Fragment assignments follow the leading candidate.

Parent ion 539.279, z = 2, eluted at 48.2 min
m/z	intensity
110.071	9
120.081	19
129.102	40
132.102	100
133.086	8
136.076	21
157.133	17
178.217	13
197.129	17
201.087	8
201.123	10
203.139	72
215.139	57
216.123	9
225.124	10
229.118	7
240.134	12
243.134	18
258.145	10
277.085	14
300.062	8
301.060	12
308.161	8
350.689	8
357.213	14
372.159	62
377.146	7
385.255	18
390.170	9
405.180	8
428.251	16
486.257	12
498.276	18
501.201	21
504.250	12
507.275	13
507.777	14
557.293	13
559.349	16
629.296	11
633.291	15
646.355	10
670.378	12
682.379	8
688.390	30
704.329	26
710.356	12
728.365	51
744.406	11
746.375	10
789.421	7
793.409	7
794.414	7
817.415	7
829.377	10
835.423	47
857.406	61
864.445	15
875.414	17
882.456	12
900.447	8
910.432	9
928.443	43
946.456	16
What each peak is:
132.102 → y1 +I
203.139 → y2 +A
559.349 → y5 +KVE
688.390 → y6 +E
835.423 → y7 +M[+15.9949]
243.134 → b2 +EL
390.170 → b3 +M[+15.9949]
746.375 → b6 +EKV
875.414 → b7 +E
946.456 → b8 +A
670.378 → y6-H2O
817.415 → y7-H2O
225.124 → b2-H2O
372.159 → b3-H2O
501.201 → b4-H2O
629.296 → b5-H2O
682.379 → b6-CH4SO
728.365 → b6-H2O
857.406 → b7-H2O
882.456 → b8-CH4SO
928.443 → b8-H2O
215.139 → a2
201.087 → int. EA
201.123 → int. VE-CO
229.118 → int. VE
240.134 → int. EK-H2O
258.145 → int. EK
277.085 → int. M[+15.9949]E
357.213 → int. EKV
405.180 → int. M[+15.9949]EK
428.251 → int. KVEA
486.257 → int. EKVE
504.250 → int. M[+15.9949]EKV
Hits:
1) ELM[+15.9949]EKVEAI (prob. 0.99)
Modified residues: oxidation on M3
Source protein: GTPase IMAP family member 6 (GIMAP6, Q6P9H5)
Residues: 214-222
Order taken from the database: E1-L2, K5-V6

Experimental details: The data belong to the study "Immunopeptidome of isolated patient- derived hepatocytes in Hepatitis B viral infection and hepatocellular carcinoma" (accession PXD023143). Organism(s): Homo sapiens. Recorded for this sample: extract: HLA-I bound peptides (immunoprecipitation). Protease digestion: not performed. Spectra were acquired by HCD fragmentation; the instrument was Orbitrap Fusion Lumos.